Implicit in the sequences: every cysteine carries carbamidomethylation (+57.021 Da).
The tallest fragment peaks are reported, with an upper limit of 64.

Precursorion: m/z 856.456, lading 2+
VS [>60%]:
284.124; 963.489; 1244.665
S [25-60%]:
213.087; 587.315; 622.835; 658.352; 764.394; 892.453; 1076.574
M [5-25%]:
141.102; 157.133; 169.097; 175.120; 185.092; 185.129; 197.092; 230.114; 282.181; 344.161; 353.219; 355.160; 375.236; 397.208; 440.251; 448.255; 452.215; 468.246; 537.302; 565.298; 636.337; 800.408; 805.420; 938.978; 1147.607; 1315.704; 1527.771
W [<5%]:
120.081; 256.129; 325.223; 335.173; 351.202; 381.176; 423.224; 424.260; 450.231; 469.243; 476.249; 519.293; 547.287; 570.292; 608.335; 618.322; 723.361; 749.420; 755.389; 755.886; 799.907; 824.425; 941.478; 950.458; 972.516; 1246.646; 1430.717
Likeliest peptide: LAPDAPALASFAPDTVR (prob. 0.99)
PTMs: none
Elemental formula: C77H122N20O24
Share of listed intensity explained: 90%
Bond coverage: 14 of 16
From protein: D-alanine--poly(Phosphoribitol) ligase, subunit 1 (dltA, A0AAW9CVL2)
Position in protein: 18-34
Protein's organism: Burkholderia thailandensis
Order not shown by the fragments: P13-D14, T15-V16
Marked peaks: {"120.081": "Imm-F", "141.102": "internal AP-28", "157.133": "a2", "169.097": "internal AP", "175.120": "y1", "185.092": "internal PD-28", "185.129": "b2", "213.087": "internal PD", "282.181": "b3", "284.124": "internal APD", "353.219": "internal APAL", "355.160": "internal APDA", "375.236": "y3", "381.176": "internal PDAP", "397.208": "b4", "440.251": "a5", "450.231": "b5-18", "452.215": "internal PDAPA", "468.246": "b5", "537.302": "a6", "547.287": "b6-18", "565.298": "b6", "570.292": "y5-17", "587.315": "y5", "618.322": "b7-18", "622.835": "y12(2+)", "636.337": "b7", "658.352": "y6", "749.420": "b8", "755.389": "y15-18(2+)", "755.886": "y15-17(2+)", "764.394": "y15(2+)", "799.907": "y16(2+)", "800.408": "y16(2+) isotope", "805.420": "y7", "892.453": "y8", "963.489": "y9", "1076.574": "y10", "1147.607": "y11", "1244.665": "y12", "1315.704": "y13", "1430.717": "y14", "1527.771": "y15"}

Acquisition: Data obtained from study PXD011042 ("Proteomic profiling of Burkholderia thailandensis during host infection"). The study's record names Homo sapiens and Burkholderia thailandensis. Conditions of this sample: extract: total lysate (input); fraction: gel band 9. The enzyme used for digestion was trypsin. Instrument | Q Exactive.